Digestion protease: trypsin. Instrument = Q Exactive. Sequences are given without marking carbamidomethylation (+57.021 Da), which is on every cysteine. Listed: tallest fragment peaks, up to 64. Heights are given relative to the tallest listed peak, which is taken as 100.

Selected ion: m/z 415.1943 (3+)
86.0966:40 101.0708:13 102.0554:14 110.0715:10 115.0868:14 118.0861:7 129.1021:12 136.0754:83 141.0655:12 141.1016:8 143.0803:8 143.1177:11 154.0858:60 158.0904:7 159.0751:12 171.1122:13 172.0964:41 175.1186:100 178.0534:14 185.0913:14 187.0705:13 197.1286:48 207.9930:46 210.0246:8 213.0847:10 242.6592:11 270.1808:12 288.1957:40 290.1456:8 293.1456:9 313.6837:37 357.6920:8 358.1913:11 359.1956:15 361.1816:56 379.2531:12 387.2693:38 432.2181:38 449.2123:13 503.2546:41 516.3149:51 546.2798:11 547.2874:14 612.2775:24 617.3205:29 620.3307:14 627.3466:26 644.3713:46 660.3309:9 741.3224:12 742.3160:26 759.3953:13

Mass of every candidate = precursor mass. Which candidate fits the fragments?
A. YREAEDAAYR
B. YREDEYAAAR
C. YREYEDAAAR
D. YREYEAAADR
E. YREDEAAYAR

D, YREYEAAADR.

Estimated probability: 0.99
Peak labels: 102.06 imm(E), 136.08 imm(Y), 158.09 y1-17, 175.12 y1, 290.15 y2, 361.18 y3, 432.22 y4, 449.21 b3, 503.25 y5, 612.28 b4, 741.32 b5